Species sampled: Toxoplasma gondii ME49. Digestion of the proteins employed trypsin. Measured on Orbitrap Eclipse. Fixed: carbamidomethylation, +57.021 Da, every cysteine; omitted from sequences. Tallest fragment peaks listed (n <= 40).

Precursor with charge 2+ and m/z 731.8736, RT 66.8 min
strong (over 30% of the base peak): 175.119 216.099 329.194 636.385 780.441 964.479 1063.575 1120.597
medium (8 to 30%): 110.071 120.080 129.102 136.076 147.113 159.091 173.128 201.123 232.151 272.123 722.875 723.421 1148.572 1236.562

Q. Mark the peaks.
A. 175.119 y1 +R; 329.194 y3 +PG; 636.385 y6 +PPI; 723.421 y7 +S; 780.441 y8 +G; 1063.575 y10 +PW; 1120.597 y11 +G; 272.123 b3 +EAA; 722.875 precursor-H2O 2+; 159.091 imm(W)

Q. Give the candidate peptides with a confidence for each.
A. EAAAGPWGSPPIPGR (firm)

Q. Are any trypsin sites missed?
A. None.

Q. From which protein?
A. AP2 domain transcription factor AP2VIII-4 (AP2VIII4, S8F1W8), residues 2732 to 2746.

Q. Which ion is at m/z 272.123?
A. m/z: 272.123 | Ion: b3 | Description: the first 3 residues (EAA), charge 1+